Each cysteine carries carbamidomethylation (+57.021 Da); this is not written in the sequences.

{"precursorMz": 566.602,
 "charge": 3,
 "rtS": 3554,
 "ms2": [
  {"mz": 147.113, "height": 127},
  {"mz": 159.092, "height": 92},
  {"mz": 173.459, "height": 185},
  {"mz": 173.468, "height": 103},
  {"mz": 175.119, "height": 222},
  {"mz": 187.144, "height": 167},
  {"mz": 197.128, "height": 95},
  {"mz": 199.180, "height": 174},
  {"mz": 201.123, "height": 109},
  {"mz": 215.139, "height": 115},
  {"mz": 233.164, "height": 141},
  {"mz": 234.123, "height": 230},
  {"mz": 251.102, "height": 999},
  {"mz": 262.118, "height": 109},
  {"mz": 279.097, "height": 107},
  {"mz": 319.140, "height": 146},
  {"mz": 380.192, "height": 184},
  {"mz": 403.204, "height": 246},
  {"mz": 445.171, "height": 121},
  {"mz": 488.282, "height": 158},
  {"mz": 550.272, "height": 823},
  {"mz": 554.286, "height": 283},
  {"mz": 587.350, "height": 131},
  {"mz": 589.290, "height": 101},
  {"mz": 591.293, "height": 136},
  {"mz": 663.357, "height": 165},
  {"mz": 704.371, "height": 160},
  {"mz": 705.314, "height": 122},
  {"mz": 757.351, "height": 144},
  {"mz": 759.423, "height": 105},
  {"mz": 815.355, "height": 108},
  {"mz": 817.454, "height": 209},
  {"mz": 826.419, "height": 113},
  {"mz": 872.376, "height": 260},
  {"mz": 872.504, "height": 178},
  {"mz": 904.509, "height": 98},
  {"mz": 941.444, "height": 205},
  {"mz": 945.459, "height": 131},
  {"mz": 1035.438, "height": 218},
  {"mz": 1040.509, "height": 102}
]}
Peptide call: DYLEHVDYIFNNR (0.99)
PTMs: none; Formula: C77H108N20O24; Calculated mass: 1696.7845 Da; Bonds covered: 10 of 12; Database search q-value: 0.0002; Order not shown by the fragments: D1-Y2, L3-E4
Matched peaks:
* 175.119 = y1
* 234.123 = int FN-CO
* 251.102 = a2
* 262.118 = int FN
* 279.097 = b2
* 380.192 = int LEH
* 403.204 = y3
* 550.272 = y4
* 589.290 = y9(2+)
* 663.357 = y5
* 705.314 = b11(2+)
* 757.351 = b6
* 826.419 = y6
* 872.376 = b7
* 941.444 = y7
* 1035.438 = b8
* 1040.509 = y8

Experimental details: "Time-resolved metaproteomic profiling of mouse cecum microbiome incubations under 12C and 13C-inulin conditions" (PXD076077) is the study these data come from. The proteins had been digested by trypsin. How were the spectra acquired? On Orbitrap Fusion, using HCD.